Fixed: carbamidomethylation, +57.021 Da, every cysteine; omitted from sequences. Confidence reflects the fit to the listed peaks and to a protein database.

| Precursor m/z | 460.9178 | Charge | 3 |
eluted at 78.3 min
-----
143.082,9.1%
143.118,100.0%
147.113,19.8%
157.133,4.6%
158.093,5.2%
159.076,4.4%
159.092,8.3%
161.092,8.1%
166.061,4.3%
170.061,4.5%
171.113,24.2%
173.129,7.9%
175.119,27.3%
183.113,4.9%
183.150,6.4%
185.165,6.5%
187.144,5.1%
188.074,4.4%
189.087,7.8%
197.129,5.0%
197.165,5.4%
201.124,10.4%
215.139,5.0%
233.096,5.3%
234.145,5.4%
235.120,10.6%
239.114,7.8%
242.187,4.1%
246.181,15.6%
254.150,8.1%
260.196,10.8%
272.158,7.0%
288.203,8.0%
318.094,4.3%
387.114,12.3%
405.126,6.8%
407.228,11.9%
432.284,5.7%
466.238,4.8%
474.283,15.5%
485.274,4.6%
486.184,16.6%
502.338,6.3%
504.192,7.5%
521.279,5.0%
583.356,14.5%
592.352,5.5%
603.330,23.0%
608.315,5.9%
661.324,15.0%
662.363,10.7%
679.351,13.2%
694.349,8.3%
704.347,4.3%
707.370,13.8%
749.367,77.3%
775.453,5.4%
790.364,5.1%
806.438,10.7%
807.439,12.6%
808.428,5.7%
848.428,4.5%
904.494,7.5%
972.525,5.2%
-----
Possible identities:
  GLTHAQAVEWIR | 0.99
PTMs: none | Elemental formula: C62H97N19O17 | Monoisotopic mass: 1379.7310 Da | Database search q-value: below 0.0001 | Neutral mass: 1379.732 Da
Explained peaks: a2 143.118, y1-NH3 158.093, immonium W 159.092, b2 171.113, y1 175.119, b3-H2O 254.150, b3 272.158, y2 288.203, y3 474.283, y4 603.330, b6 608.315, y11^2+ 662.363, b7 679.351, y8 972.525
Likely interfering peptide: LKNEIPNSHILDQYR (4+, m/z 460.75): b2 242.187, y3 466.238, b4 485.274, y5 694.349, y6 807.439

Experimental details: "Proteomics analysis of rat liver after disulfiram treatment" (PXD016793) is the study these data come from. The sample material stems from Rattus norvegicus. Recorded for this sample: strain: Sprague-Dawley; material: liver; treatment: disulfiram; dose: 100 mg/kg body weight; medium: standard diet; time: 12 weeks. Protease for the digest: trypsin. MS/MS on Q Exactive, fragmentation by HCD.